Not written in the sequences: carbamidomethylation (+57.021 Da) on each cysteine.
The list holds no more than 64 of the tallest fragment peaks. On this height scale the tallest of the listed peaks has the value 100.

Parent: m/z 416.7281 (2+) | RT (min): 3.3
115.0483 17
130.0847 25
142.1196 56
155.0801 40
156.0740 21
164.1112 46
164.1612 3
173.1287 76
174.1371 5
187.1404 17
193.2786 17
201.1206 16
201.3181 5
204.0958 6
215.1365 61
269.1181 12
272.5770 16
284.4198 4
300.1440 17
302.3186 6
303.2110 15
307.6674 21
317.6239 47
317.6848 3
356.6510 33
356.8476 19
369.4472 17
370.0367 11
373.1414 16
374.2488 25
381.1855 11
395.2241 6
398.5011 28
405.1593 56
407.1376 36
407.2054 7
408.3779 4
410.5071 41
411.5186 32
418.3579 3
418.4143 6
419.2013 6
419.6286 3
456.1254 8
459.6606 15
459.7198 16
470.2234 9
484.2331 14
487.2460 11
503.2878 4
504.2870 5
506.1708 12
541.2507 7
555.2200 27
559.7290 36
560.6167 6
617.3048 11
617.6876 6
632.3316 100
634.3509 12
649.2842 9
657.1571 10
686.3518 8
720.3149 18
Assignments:
m/z 303.2110: y(2) +RK
m/z 374.2488: y(3) +A
m/z 503.2878: y(4) +E
m/z 632.3316: y(5) +E
m/z 201.1206: b(2) +SL
m/z 686.3518: b(6)
m/z 130.0847: y(1)-NH3
m/z 307.6674: y(5)-H2O++
m/z 173.1287: a(2)
Top candidate: SLEEARK (prob. 98%)
Modified residues: none
Formula: C34H61N11O13
Calculated mass: 831.4450 Da
Error: -4.1 ppm
Bond coverage: 5 of 6
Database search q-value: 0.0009
Measured neutral mass: 831.442 Da

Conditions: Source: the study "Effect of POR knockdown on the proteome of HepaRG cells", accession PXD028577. The biological material was derived from Homo sapiens. Sample conditions: strain: HepaRG; material: differentiated HepaRG cells. Digestion: trypsin. Data were collected on 6550 iFunnel Q-TOF LC/MS.